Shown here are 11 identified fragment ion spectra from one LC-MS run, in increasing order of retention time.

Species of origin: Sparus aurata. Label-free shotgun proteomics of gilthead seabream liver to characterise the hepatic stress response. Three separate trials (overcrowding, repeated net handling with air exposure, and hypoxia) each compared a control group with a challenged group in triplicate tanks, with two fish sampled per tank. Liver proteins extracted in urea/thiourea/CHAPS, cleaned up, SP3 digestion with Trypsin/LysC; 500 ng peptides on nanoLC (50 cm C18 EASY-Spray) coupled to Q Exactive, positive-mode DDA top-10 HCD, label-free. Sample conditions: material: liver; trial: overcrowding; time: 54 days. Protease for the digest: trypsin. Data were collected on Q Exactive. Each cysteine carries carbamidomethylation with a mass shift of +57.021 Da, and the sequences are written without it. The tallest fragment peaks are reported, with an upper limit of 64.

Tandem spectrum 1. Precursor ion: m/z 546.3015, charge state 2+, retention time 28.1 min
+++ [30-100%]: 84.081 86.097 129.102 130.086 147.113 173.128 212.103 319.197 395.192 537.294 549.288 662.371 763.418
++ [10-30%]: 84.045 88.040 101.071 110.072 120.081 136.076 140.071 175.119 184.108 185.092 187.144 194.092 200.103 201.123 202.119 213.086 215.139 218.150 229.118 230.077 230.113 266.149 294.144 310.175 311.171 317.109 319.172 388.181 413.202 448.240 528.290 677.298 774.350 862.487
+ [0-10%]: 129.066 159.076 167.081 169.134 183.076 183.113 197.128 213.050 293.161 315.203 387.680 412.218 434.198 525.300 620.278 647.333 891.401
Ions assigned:
84.045 → E-H2O immonium
84.081 → K-NH3 immonium
86.097 → L/I immonium
101.071 → a1
129.102 → y1-H2O
130.086 → y1-NH3
147.113 → y1
187.144 → TL-CO internal
197.128 → TL-H2O internal
201.123 → y2-NH3
202.119 → a2
212.103 → b2-H2O
213.086 → b2-NH3
215.139 → TL internal
218.150 → y2
230.113 → b2
311.171 → b3-H2O
319.197 → y3
412.218 → b4-H2O
413.202 → b4-NH3
448.240 → y4
525.300 → b5-H2O
537.294 → p-H2O++
549.288 → y5
662.371 → y6
763.418 → y7
862.487 → y8
Possible peptides:
1. QTVTLTETAK - very strong, 99%
Chemical formula: C46H82N12O18 | Error: +1.3 ppm | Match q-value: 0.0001 | From protein: Vitellogenin domain-containing protein (pum2, A0A671W5P2)

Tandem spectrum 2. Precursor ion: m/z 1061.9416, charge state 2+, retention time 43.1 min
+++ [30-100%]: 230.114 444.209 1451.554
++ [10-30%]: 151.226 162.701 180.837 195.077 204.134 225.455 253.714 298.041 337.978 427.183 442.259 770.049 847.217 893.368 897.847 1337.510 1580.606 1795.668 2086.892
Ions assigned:
204.134 → y2
230.114 → b2
427.183 → b4-NH3
444.209 → b4
893.368 → y8
897.847 → y16++
1337.510 → y12
1451.554 → y13
1580.606 → y14
Possible peptides:
1. TQVDVENGEEEEDDAQMGK - strong, 90%
Chemical formula: C83H131N23O40S | Error: +2.0 ppm | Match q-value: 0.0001 | From protein: Lamin B2 (LMNB2, A0A671Y0Q6)

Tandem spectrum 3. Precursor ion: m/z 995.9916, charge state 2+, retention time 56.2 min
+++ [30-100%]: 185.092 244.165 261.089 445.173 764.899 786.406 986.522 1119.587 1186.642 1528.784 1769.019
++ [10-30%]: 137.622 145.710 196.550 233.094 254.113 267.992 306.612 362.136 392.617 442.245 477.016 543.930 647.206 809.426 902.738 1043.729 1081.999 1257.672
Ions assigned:
185.092 → PS internal
233.094 → a2
244.165 → y2
261.089 → b2
362.136 → b3
445.173 → b4-H2O
764.899 → y15++
786.406 → y7
986.522 → y9
1186.642 → y11
1257.672 → y12
1528.784 → y15
Possible peptides:
1. METTPSSASISISQQQAPK - strong, 90%
Chemical formula: C82H139N23O32S | Error: +0.5 ppm | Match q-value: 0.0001 | From protein: LIM domain containing preferred translocation partner in lipoma (LPP, A0A671UR65)

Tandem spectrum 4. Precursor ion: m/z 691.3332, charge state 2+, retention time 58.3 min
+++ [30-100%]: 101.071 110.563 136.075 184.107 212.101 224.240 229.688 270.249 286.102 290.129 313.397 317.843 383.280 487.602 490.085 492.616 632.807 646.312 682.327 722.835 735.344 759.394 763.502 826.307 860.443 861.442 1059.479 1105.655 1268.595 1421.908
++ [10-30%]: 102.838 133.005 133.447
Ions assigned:
101.071 → a1
136.075 → Y immonium
212.101 → b2-H2O
646.312 → y5
682.327 → p-H2O++
759.394 → y6
860.443 → y7
Possible peptides:
1. QTYETIEDNIR - strong, 90%
Chemical formula: C58H92N16O23 | Error: -0.2 ppm | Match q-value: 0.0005 | From protein: Aminopeptidase (ERAP1, A0A671WWW6)

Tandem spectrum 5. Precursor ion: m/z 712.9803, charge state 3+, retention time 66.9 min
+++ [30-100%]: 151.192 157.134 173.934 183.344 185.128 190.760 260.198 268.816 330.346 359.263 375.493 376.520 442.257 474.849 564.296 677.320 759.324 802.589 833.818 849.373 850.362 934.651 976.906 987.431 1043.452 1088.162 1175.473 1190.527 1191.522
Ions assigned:
157.134 → a2
185.128 → b2
677.320 → y6
849.373 → y8
976.906 → y17++
1043.452 → y10
1190.527 → y11
1191.522 → y11 13C
Possible peptides:
1. IAGSYEYYFGHGDTEQSGR - strong, 90%
Chemical formula: C94H129N25O33 | Error: +0.3 ppm | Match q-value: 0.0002 | From protein: Glycogen debranching enzyme (AGL, A0A671UFB2)

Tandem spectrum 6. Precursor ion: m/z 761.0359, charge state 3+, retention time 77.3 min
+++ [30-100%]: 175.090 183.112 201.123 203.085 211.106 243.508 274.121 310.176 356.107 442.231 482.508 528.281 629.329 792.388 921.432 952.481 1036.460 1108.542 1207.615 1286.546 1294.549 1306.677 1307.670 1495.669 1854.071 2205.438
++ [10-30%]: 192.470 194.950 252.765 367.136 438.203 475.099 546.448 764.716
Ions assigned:
175.090 → a2
203.085 → b2
274.121 → b3
310.176 → y2
442.231 → VVEN internal
1108.542 → y9
1207.615 → y10
1306.677 → y11
1307.670 → y11 13C
Possible peptides:
1. AMAANSEQTAVVENLHYAAYK - strong, 90%
Chemical formula: C99H153N27O33S | Error: +0.6 ppm | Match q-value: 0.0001 | From protein: Ubiquinol-cytochrome c reductase core protein 2b (UQCRC2, A0A671TVW8)
Probably mixed in: EVEEDEYTAFYK (2+), giving y4 528.281, y5 629.329, y6 792.388, y7 921.432, y8 1036.460, y10 1294.549

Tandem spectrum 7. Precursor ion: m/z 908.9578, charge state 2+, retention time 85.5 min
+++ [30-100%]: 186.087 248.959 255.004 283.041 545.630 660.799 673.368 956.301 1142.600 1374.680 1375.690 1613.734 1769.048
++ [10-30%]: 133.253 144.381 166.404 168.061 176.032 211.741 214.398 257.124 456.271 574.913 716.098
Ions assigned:
186.087 → b2
257.124 → b3
673.368 → y6
1142.600 → y11
1374.680 → y13
1375.690 → y13 13C
Possible peptides:
1. GQASVTMGALNNPNAMLK - strong, 90%
Chemical formula: C75H129N23O25S2 | Error: +2.1 ppm | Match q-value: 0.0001 | From protein: IQ motif containing GTPase activating protein 2 (IQGAP2, A0A671TM12)

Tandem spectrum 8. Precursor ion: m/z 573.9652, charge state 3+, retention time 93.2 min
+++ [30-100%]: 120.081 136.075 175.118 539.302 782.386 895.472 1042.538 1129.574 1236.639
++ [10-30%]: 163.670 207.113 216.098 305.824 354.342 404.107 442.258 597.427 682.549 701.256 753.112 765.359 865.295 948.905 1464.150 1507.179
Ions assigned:
120.081 → F immonium
136.075 → Y immonium
175.118 → y1
216.098 → SQ internal
539.302 → y4
765.359 → y6-NH3
782.386 → y6
895.472 → y7
1042.538 → y8
1129.574 → y9
Possible peptides:
1. VSQYLSFINENIHR - strong, 90%
Chemical formula: C77H118N22O23 | Error: -0.1 ppm | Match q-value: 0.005 | From protein: Tryptase-like (LOC115574953, A0A671U7T3)

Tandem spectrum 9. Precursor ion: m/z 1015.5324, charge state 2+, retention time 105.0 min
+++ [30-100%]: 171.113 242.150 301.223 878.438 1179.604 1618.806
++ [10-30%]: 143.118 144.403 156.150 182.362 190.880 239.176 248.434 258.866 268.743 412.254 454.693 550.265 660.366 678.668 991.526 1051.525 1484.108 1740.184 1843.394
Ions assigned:
143.118 → a2
171.113 → b2
242.150 → LQ internal
412.254 → b4
550.265 → y5
878.438 → y8
991.526 → y9
1179.604 → y11
1618.806 → y15
Possible peptides:
1. VALQPLDNSTISLQMGTNK - strong, 90%
Chemical formula: C86H148N24O30S | Error: -0.6 ppm | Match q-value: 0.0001 | From protein: Calponin (CNN3, A0A671X878)

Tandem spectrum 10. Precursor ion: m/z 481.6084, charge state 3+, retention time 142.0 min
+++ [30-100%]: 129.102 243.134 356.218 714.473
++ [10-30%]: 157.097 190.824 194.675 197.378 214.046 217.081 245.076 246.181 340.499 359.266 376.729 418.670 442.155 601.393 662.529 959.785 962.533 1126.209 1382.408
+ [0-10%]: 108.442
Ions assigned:
129.102 → a2
157.097 → b2
217.081 → DE-CO internal
243.134 → IE internal
245.076 → DE internal
246.181 → y2
356.218 → IIE internal
359.266 → y3
601.393 → y5
714.473 → y6
Possible peptides:
1. GVDENTIIEILVK - strong, 90%
Chemical formula: C64H111N15O22 | Error: +0.4 ppm | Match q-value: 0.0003

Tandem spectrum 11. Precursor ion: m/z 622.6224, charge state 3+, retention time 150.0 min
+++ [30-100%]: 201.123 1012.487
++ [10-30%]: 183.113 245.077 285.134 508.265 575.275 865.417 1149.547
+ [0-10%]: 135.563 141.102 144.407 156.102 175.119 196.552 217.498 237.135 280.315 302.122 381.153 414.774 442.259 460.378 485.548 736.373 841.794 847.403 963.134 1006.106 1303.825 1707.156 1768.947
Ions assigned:
175.119 → y1
201.123 → a2
245.077 → ED internal
285.134 → HF internal
508.265 → y3
575.275 → y8++
736.373 → y5
847.403 → y6-H2O
865.417 → y6
1012.487 → y7
1149.547 → y8
Possible peptides:
1. DLEDMIHFELDFWR - strong, 90%
Chemical formula: C86H120N20O25S | Error: -0.0 ppm | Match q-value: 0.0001 | From protein: Carboxypeptidase A1 (CPA1, A0A671V027)